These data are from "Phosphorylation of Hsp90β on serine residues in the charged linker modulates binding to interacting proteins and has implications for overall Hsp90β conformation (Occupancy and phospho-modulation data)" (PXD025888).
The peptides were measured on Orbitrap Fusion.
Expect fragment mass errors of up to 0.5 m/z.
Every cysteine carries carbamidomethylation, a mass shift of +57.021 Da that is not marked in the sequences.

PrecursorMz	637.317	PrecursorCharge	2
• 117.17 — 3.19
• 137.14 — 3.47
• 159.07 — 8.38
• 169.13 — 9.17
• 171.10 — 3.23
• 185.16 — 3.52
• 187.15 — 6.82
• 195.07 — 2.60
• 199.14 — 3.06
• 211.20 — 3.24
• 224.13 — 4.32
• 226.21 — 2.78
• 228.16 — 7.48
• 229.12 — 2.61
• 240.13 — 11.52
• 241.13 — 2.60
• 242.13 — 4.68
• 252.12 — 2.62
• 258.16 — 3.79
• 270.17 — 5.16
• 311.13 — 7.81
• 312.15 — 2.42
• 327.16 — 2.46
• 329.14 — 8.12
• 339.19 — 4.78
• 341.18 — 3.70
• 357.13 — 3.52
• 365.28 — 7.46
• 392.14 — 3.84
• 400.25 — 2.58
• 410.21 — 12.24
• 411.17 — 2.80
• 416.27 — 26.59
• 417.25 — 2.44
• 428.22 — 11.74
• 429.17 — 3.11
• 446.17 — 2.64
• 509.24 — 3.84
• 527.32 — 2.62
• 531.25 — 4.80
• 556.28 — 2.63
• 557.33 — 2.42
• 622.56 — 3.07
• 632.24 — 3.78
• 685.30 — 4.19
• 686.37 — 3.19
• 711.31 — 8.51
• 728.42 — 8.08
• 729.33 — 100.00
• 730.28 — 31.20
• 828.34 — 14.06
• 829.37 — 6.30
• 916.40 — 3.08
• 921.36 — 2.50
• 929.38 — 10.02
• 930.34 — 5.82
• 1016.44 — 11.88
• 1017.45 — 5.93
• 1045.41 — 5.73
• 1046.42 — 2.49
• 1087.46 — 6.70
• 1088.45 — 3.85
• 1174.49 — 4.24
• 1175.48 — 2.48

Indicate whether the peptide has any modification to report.
Yes, it is modified: a heavy SILAC label on R13.

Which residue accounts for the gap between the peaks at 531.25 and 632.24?
That is a gap of 100.99, so it matches threonine (T) (residue mass 101.05).

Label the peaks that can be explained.
y7 at 729.33; y7 13C at 730.28; y4 at 416.27; y8 at 828.34; y10 at 1016.44; b5-H2O at 428.22; b3-H2O at 240.13; y9 at 929.38; b2-H2O at 169.13; y7-H2O at 711.31; a2 at 159.07; y7 2+ at 365.28; b2 at 187.15; y11 at 1087.46; y8 13C at 829.37; y10 13C at 1017.45; y9 13C at 930.34; y5 at 531.25; y12 at 1174.49; y11 13C at 1088.45; b3 at 258.16; y6 at 632.24; y3-H2O at 341.18; y1 at 185.16; b5 at 446.17; b6-H2O at 527.32; y12 13C at 1175.48; b4-H2O at 327.16; y4 13C at 417.25

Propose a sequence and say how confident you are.
VSASTVPTDGSSR[Label:13C(6)15N(4)]
ID confidence: almost certain

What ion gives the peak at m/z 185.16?
m/z: 185.16 | Ion: y1 | Description: the last residue (R), charge 1+

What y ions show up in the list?
y1, y4, y5, y6, y7, y8, y9, y10, y11 and y12.